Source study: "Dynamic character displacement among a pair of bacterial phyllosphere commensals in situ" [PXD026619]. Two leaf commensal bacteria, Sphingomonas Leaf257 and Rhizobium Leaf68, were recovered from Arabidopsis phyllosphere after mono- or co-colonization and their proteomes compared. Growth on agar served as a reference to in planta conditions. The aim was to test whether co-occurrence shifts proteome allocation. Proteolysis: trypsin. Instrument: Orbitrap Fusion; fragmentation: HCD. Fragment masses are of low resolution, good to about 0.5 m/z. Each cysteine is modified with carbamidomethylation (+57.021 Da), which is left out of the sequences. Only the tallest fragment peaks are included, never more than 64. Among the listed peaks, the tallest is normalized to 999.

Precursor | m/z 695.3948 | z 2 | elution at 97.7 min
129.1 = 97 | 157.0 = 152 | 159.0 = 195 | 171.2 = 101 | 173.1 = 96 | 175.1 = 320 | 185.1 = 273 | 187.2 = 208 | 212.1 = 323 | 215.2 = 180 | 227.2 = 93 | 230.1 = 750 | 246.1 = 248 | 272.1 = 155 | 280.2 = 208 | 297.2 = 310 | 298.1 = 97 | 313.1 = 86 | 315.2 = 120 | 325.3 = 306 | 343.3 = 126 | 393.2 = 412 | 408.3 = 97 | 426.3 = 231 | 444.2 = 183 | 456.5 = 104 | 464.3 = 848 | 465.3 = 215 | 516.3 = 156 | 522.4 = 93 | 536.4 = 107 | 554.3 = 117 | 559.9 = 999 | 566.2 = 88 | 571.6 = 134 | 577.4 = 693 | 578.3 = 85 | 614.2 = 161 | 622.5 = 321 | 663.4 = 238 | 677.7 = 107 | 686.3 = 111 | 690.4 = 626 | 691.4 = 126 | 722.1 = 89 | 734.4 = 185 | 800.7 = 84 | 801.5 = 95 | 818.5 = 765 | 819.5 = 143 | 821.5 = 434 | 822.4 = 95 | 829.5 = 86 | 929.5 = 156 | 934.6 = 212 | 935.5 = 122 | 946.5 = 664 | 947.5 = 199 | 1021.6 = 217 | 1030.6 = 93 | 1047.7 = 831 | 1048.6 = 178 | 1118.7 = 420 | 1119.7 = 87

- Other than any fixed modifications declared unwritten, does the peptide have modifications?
  No.

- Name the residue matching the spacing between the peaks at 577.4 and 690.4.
  The distance between the peaks is 113.0, which fits the residue mass of leucine or isoleucine (L/I), 113.1.

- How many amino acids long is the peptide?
  The peptide has 13 residues.

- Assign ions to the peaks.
  129.1	b2
157.0	y1-H2O
175.1	y1
212.1	b3-H2O
230.1	b3
246.1	y2
315.2	a4
325.3	b4-H2O
343.3	b4
393.2	y3
426.3	b5-H2O
444.2	b5
464.3	y4
465.3	y4 iso1
554.3	b6-H2O
577.4	y5
578.3	y5 iso1
686.3	precursor-H2O 2+
690.4	y6
691.4	y6 iso1
801.5	y7-NH3
818.5	y7
819.5	y7 iso1
929.5	y8-NH3
946.5	y8
947.5	y8 iso1
1047.7	y9
1048.6	y9 iso1

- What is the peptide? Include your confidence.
  1. GATLTQQLLAFAR (prob. 0.99)